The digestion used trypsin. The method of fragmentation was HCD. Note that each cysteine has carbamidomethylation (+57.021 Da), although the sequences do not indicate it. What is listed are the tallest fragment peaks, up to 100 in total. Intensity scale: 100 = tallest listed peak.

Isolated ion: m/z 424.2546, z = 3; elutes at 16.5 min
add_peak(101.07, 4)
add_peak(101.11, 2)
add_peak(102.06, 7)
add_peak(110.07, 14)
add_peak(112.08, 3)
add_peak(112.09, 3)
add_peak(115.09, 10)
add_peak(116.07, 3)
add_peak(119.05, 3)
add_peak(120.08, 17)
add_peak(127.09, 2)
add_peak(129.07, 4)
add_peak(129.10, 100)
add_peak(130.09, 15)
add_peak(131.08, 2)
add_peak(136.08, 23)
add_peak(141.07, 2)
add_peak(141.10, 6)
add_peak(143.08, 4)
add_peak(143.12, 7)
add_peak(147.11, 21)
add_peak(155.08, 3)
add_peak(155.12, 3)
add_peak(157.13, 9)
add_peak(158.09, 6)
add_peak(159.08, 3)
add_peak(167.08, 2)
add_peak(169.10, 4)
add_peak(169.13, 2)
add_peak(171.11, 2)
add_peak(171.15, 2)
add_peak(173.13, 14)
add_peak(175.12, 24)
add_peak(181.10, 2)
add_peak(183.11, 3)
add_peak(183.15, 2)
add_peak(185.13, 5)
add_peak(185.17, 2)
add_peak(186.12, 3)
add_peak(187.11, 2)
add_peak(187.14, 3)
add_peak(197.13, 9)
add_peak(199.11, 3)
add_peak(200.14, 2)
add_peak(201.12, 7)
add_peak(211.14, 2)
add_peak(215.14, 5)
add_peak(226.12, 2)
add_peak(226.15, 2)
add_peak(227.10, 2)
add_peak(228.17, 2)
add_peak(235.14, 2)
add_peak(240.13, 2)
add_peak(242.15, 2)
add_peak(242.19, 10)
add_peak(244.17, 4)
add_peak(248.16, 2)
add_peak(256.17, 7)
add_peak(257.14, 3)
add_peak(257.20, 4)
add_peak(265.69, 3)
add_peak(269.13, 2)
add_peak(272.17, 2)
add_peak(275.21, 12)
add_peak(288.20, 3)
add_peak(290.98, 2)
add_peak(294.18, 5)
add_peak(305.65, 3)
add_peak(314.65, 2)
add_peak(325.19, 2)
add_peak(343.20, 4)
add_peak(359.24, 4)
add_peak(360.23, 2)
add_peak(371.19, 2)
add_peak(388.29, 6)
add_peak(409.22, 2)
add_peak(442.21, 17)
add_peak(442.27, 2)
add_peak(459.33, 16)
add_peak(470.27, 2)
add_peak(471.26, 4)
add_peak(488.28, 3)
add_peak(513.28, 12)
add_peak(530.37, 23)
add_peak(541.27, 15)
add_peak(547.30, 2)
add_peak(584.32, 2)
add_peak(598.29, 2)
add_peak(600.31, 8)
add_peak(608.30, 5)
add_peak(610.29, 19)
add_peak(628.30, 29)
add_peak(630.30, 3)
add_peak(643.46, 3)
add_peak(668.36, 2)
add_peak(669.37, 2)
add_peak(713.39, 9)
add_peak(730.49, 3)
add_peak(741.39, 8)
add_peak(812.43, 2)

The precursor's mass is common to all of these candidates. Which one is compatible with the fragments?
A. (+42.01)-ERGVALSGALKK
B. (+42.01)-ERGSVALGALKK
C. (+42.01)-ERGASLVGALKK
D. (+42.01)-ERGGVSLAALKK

(+42.01)-ERGGVSLAALKK, option D. Count of matched b and y ions: 6 for A, 5 for B, 5 for C and 14 for D.

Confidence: 0.99
Labelled peaks: 147.11 y1 +K | 275.21 y2 +K | 388.29 y3 +L | 459.33 y4 +A | 530.37 y5 +A | 265.69 y5^2 | 643.46 y6 +L | 730.49 y7 +S | 442.21 b4 | 541.27 b5 +V | 628.30 b6 +S | 314.65 b6^2 | 741.39 b7 +L | 812.43 b8 +A | 129.10 y1-H2O | 130.09 y1-NH3 | 257.20 y2-H2O | 610.29 b6-H2O | 305.65 b6-H2O^2 | 513.28 a5 | 600.31 a6 | 713.39 a7 | 256.17 int. LAA | 343.20 int. SLAA | 101.11 immonium K | 102.06 immonium E | 112.09 immonium R-NH3